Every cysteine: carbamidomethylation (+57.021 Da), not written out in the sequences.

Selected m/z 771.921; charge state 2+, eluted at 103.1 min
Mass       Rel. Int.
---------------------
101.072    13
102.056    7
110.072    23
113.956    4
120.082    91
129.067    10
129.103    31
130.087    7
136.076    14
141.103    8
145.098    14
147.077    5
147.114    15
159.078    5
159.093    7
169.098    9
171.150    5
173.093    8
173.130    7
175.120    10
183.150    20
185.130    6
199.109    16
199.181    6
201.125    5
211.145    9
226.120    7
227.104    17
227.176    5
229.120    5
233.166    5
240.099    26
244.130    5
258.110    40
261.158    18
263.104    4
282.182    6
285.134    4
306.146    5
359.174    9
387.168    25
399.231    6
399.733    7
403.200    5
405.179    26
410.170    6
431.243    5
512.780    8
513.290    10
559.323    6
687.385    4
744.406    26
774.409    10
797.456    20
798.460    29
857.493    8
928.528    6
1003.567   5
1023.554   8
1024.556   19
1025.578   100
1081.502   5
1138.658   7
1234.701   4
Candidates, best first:
#1 EQFLPAIGGAPSSLR (confident, 99%)
Molecular formula: C69H111N19O21
Theoretical neutral mass: 1541.8202 Da
Intensity explained: 57%
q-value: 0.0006
From protein: XPG-I domain-containing protein (CAALFM_C403290WA, A0A1D8PLT5)
Position in protein: 46-60
Observed mass: 1541.827 Da
Residues the ladder does not order: E1-Q2, G9-A10, P11-L14
What each peak is: 101.072: imm. Q, 102.056: a1, 120.082: imm. F, 129.067: int. GA, 141.103: int. PA-CO, 169.098: int. PA, 173.130: int. SL-CO, 175.120: y1, 183.150: int. LP-CO, 185.130: int. AI, 201.125: int. SL, 211.145: int. LP, 226.120: int. GAP, 240.099: b2-H2O, 258.110: b2, 282.182: int. LPA, 387.168: b3-H2O, 405.179: b3, 513.290: y11^2, 559.323: y5, 687.385: y7, 744.406: y8, 857.493: y9, 928.528: y10, 1025.578: y11, 1138.658: y12

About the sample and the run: Species: Candida albicans. Recorded for this sample: material: isolated mitochondria; extract: FASP trypsin digest. The proteins were cleaved with trypsin. Fragment spectra were generated by HCD and measured on LTQ Orbitrap Elite.